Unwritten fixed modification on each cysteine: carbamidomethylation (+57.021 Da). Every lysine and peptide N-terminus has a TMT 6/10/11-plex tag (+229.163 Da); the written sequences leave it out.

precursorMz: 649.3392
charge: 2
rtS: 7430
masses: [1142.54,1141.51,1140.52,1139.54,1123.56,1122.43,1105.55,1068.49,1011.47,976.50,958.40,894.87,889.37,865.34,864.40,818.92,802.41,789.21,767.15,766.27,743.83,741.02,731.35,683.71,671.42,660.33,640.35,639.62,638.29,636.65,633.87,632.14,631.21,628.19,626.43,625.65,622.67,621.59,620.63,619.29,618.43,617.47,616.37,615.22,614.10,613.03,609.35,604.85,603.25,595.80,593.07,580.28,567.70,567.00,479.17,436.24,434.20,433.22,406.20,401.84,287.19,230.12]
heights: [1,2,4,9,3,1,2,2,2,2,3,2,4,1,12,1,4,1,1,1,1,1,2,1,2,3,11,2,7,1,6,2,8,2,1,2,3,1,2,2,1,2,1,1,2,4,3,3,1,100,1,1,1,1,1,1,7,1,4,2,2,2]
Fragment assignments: y6 = 638.29 | y8 = 864.40 | b1 = 287.19 | b2 = 434.20 | b4 = 660.33 | b5 = 731.35 | b6 = 802.41 | b7 = 889.37 | b8 = 976.50 | b9 = 1123.56 | b8-H2O = 958.40 | a2 = 406.20 | precursor-H2O++ = 640.35 | y8 13C = 865.34
Proposed sequence: GFPEAASSFR
Assignment confidence: 0.99
Chemical formula: C56[13C]4H89N14[15N]O17 | Monoisotopic mass: 1296.6665 Da | Explained intensity: 25% | Cleavages seen: 8 of 9 | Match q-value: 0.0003 | Neutral mass: 1296.664 Da | Cleavage: one end was not made by the enzyme

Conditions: Source organism: Rattus norvegicus. Experimental condition: strain: Han Wistar (RjHan:WI); time: 12 weeks on diet; diet: CDAA and CSAA animals mixed in one TMT plex. Digestion was done with trypsin. Tandem mass spectra were obtained on Orbitrap Fusion Lumos by means of CID fragmentation. Expect fragment mass errors of up to 0.5 m/z.